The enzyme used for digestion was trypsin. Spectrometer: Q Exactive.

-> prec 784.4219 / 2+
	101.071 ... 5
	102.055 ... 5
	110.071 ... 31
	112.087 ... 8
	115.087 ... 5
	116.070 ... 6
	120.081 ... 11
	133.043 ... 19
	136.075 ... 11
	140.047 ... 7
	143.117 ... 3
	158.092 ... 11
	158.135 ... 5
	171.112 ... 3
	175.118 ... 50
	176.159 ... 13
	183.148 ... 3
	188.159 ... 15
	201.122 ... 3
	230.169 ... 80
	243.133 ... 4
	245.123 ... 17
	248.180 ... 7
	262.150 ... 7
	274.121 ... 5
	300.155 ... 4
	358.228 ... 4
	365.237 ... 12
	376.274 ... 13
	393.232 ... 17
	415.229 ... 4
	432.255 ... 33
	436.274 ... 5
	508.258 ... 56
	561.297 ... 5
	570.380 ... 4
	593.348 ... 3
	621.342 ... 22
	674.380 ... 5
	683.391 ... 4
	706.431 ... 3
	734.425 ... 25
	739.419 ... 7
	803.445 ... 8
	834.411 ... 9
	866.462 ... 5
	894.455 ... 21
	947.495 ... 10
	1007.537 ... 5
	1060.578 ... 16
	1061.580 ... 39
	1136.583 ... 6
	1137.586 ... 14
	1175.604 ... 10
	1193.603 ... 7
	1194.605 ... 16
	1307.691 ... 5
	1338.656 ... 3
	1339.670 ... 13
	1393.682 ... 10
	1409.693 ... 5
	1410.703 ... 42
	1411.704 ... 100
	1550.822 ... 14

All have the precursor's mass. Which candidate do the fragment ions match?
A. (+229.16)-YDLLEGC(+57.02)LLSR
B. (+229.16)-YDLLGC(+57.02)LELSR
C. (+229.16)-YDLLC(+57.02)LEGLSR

Option C, (+229.16)-YDLLC(+57.02)LEGLSR. Matched b and y fragment ions: 11 for A, 11 for B and 17 for C.

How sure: confident, 99%
Interpreted peaks: 230.169 tag ion, 508.258 b2, 175.118 y1, 432.255 y4, 734.425 b4, 621.342 b3, 894.455 b5, 133.043 Imm-C(cam), 245.123 y2-NH3, 393.232 b1, 1060.578 y9, 365.237 a1, 158.092 y1-NH3, 136.075 Imm-Y, 1175.604 y10, 947.495 y8, 834.411 y7, 112.087 Imm-R-NH3, 1193.603 b8, 262.150 y2, 1136.583 b7, 866.462 a5, 102.055 Imm-E, 674.380 y6, 1007.537 b6, 561.297 y5, 415.229 y4-NH3, 300.155 internal-LEG, 706.431 a4, 593.348 a3